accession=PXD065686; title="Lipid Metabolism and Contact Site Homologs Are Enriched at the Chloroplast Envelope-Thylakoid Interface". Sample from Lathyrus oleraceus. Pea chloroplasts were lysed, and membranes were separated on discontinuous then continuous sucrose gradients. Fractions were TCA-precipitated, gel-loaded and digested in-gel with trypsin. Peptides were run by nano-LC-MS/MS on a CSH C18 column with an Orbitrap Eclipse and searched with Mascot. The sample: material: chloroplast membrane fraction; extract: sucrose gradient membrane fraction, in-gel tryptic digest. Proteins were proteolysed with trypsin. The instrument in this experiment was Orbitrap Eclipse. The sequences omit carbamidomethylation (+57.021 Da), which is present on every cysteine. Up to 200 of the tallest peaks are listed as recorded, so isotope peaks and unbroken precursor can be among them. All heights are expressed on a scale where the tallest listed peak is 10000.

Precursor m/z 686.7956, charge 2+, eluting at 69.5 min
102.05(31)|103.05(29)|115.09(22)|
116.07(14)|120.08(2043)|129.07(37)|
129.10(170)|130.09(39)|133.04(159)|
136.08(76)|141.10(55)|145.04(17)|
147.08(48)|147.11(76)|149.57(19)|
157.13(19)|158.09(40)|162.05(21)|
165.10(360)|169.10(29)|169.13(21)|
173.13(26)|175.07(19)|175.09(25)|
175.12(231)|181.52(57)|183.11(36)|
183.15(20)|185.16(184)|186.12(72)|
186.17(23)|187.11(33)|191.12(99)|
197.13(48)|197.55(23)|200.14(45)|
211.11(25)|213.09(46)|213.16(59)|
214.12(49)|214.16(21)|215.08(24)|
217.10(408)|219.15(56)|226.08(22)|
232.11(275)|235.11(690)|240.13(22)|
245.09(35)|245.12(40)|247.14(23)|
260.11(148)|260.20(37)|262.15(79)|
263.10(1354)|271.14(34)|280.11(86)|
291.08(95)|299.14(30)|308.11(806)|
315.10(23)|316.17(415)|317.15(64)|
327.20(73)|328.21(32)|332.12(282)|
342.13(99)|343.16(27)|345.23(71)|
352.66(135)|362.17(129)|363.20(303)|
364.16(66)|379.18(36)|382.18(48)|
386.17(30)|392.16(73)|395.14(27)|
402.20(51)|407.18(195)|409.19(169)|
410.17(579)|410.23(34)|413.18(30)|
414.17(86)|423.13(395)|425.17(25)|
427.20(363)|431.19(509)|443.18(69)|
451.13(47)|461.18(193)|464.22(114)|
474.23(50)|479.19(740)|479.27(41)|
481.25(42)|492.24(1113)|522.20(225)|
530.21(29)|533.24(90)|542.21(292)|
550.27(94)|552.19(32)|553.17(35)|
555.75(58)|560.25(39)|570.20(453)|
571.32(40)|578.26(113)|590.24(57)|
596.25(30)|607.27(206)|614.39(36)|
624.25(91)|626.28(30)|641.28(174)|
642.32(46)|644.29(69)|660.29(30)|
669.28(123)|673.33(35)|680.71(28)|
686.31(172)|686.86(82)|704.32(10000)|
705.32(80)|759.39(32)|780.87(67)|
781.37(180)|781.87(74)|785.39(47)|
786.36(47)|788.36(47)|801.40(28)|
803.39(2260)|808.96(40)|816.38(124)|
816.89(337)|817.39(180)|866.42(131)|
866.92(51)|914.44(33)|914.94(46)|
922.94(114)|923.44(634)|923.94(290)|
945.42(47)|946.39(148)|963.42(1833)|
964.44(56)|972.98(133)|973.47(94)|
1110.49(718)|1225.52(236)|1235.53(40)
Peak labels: y1 +R (175.12); y2 +S (262.15); y3 +T (363.20); y4 +E (492.24); y5 +D (607.27); y6 +P (704.32); y6 2+ (352.66); y7 +V (803.39); y7 2+ (402.20); y8 +C (963.42); y9 +F (1110.49); y9 2+ (555.75); y10 +D (1225.52); b2 +FD (263.10); b3 +F (410.17); b4 +C (570.20); b5 +V (669.28); y1-NH3 (158.09); y2-NH3 (245.12); y4-H2O (474.23); y5-NH3 (590.24); y7-H2O (785.39); y7-NH3 (786.36); y8-H2O (945.42); y8-NH3 (946.39); b2-H2O (245.09); b3-H2O (392.16); b4-H2O (552.19); a2 (235.11); a3 (382.18); a4 (542.21); a5 (641.28); int VP-CO (169.13); int VP (197.13); int PD (213.09); int CV-CO (232.11); int CV (260.11); int FC-CO (280.11); int FC (308.11); int PDE (342.13); int FCV (407.18); int DFC (423.13); int PDET (443.18); int DFCV (522.20); int PDETS (530.21); Imm-E (102.05); Imm-F (120.08); Imm-C(cam) (133.04); y6 isotope (705.32)
Leading candidate: FDFCVPDETSR (99%)
PTMs: only the fixed ones; Formula: C59H85N15O21S; Precursor mass error: +0.1 ppm; Share of listed intensity explained: 72%; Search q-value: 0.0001; Taxon: Pisum sativum; Observed mass: 1371.577 Da; Residues the ladder does not order: none